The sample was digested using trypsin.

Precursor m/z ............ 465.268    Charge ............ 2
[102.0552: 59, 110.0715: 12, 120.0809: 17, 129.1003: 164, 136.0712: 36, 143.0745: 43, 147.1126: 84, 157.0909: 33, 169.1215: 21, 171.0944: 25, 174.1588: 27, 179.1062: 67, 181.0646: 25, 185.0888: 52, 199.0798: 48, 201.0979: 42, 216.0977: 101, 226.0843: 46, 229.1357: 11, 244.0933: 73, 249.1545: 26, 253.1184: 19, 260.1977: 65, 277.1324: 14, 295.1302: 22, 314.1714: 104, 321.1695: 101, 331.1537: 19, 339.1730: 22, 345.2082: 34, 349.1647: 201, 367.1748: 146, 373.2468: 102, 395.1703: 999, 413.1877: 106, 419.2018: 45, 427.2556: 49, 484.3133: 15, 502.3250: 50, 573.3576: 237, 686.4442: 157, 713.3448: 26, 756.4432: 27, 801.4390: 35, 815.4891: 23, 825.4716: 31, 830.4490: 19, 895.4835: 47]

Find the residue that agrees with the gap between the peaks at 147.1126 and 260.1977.
Delta = 113.0851; match: leucine or isoleucine (L/I) (residue mass 113.0841).

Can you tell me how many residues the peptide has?
The peptide has 8 residues.

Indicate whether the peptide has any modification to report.
No.

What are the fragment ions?
147.1126 y(1) +K, 260.1977 y(2) +L, 502.3250 y(4) +EL, 573.3576 y(5) +A, 686.4442 y(6) +L, 815.4891 y(7) +E, 244.0933 b(2) +NE, 484.3133 y(4)-H2O, 226.0843 b(2)-H2O, 216.0977 a(2), 314.1714 ELA internal, 427.2556 LAEL internal, 102.0552 Imm-E

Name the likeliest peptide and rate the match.
NELAELLK
Match probability: 0.99